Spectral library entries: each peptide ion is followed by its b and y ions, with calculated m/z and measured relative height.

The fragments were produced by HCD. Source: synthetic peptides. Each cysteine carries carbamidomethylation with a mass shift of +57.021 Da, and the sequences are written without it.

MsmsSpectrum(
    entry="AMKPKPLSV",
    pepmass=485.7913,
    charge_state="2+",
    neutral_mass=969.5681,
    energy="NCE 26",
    data=[
    (118.086,7,"y1"),
    (203.085,9,"b2"),
    (205.118,16,"y2"),
    (331.180,4,"b3"),
    (383.736,4,"b7++"),
    (384.753,36,"y7++"),
    (415.255,25,"y4"),
    (427.252,6,"b8++"),
    (450.273,6,"y8++"),
    (543.350,3,"y5"),
    (556.328,2,"b5"),
    (640.403,100,"y6"),
    (766.464,15,"b7"),
    (768.498,28,"y7"),
    (853.496,3,"b8")
]
)

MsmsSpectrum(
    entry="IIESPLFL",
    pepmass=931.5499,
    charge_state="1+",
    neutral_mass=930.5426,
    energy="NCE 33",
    data=[
    (227.175,47,"b2"),
    (279.170,66,"y2"),
    (356.218,27,"b3"),
    (443.250,18,"b4"),
    (489.307,100,"y4"),
    (540.303,22,"b5"),
    (576.339,20,"y5"),
    (653.387,15,"b6"),
    (800.455,8,"b7")
]
)

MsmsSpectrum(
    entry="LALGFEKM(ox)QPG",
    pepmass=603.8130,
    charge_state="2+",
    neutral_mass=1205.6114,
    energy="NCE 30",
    data=[
    (173.092,100,"y2"),
    (185.128,55,"b2"),
    (298.213,7,"b3"),
    (301.151,2,"y3"),
    (355.234,4,"b4"),
    (426.700,5,"y7++"),
    (448.186,3,"y4"),
    (511.752,15,"y9++"),
    (547.271,2,"y10++"),
    (566.297,2,"b10++"),
    (576.281,11,"y5"),
    (631.345,3,"b6"),
    (705.324,13,"y6"),
    (759.440,4,"b7"),
    (852.392,10,"y7"),
    (906.475,6,"b8"),
    (909.413,35,"y8"),
    (1022.498,12,"y9"),
    (1034.534,28,"b9")
]
)

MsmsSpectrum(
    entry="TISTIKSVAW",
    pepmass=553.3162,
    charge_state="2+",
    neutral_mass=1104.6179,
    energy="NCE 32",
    data=[
    (205.097,80,"y1"),
    (215.139,74,"b2"),
    (276.134,26,"y2"),
    (302.171,14,"b3"),
    (403.219,5,"b4"),
    (590.330,36,"y5"),
    (703.414,22,"y6"),
    (731.430,7,"b7"),
    (804.461,13,"y7"),
    (830.498,7,"b8"),
    (891.493,100,"y8")
]
)

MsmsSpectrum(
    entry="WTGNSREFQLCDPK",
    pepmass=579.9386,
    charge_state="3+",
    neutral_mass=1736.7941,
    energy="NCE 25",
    data=[
    (147.113,3,"y1"),
    (244.166,100,"y2"),
    (288.134,15,"b2"),
    (489.725,2,"b8++"),
    (519.223,6,"y4"),
    (553.754,2,"b9++"),
    (596.793,2,"y9++"),
    (610.296,2,"b10++"),
    (632.307,11,"y5"),
    (640.309,3,"y10++"),
    (697.330,6,"y11++"),
    (702.332,2,"b6"),
    (725.841,93,"y12++"),
    (747.825,17,"b12++"),
    (760.366,5,"y6"),
    (776.365,62,"y13++"),
    (796.352,5,"b13++"),
    (978.443,2,"b8"),
    (1106.501,2,"b9")
]
)

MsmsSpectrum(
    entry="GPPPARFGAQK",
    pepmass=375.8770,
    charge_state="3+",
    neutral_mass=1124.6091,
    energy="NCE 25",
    data=[
    (147.113,2,"y1"),
    (155.081,13,"b2"),
    (437.748,26,"y8++"),
    (486.275,100,"y9++"),
    (777.437,1,"y7"),
    (874.489,10,"y8")
]
)